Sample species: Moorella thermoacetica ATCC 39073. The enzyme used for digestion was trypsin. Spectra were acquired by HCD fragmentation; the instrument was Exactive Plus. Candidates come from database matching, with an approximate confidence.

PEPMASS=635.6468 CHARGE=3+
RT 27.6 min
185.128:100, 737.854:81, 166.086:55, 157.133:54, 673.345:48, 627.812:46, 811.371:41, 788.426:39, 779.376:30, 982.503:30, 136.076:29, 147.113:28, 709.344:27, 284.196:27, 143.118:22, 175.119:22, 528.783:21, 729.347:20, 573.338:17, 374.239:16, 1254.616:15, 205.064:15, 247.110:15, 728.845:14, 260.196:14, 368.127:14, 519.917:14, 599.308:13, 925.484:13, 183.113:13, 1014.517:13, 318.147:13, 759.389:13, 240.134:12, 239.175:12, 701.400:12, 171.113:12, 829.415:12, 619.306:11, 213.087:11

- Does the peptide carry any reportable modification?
  Yes, this peptide carries oxidation on M4.

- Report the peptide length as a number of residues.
  18 residues.

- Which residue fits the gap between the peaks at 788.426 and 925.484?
  They sit 137.058 apart, and that matches histidine (H) (residue mass 137.059).

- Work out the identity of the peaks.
  * 147.113 = y1 +K
* 260.196 = y2 +L
* 374.239 = y3 +N
* 573.338 = y5 +AQ
* 701.400 = y6 +Q
* 788.426 = y7 +S
* 925.484 = y8 +H
* 982.503 = y9 +G
* 1254.616 = y12 +GSQ
* 627.812 = y12 2+
* 709.344 = y13 2+ +Y
* 737.854 = y14 2+ +G
* 811.371 = y15 2+ +M[+15.9949]
* 185.128 = b2 +IA
* 284.196 = b3 +V
* 728.845 = y14-H2O 2+
* 729.347 = y14-NH3 2+
* 779.376 = y15-CH4SO 2+
* 157.133 = a2
* 143.118 = int. AV-CO
* 171.113 = int. AV
* 205.064 = int. M[+15.9949]G
* 247.110 = int. VM[+15.9949]
* 318.147 = int. AVM[+15.9949]
* 368.127 = int. M[+15.9949]GY
* 136.076 = imm(Y)

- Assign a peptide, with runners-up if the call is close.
  1) IAVM[+15.9949]GYGSQGHSQAQNLK | firm, 99%

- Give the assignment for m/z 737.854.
  m/z 737.854, ion y14 2+, the last 14 residues (GYGSQGHSQAQNLK), charge 2+.

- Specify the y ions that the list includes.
  y1, y2, y3, y5, y6, y7, y8, y9, y12, y13, y14 and y15.

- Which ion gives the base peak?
  m/z: 185.128 | Ion: b2 | Description: the first 2 residues (IA), charge 1+

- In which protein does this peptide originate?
  Ketol-acid reductoisomerase (NADP(+)) (ilvC, Q2RIS6), residues 20 to 37; the same sequence is also encoded elsewhere (other genes: 2).